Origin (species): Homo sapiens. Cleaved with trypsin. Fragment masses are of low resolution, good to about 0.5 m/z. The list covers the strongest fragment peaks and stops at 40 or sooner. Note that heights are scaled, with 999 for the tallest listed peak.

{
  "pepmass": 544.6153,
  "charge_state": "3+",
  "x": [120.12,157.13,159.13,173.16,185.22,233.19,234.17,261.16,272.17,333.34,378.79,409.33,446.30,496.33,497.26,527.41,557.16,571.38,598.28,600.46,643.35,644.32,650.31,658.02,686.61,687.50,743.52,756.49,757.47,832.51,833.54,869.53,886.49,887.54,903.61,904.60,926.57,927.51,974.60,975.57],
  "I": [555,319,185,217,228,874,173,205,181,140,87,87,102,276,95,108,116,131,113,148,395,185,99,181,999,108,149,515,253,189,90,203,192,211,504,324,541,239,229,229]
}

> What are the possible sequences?
#1 FLGDSWGILFSHPR, 0.99

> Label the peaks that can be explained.
imm(F)	120.12
y1-H2O	157.13
imm(W)	159.13
a2	233.19
b2	261.16
y2	272.17
y6++	378.79
y3	409.33
y4	496.33
y4 M+1	497.26
y9++	557.16
y10++	600.46
y5	643.35
y5 M+1	644.32
y11++	658.02
y12++	686.61
y6	756.49
y6 M+1	757.47
y7	869.53
y8	926.57
y8 M+1	927.51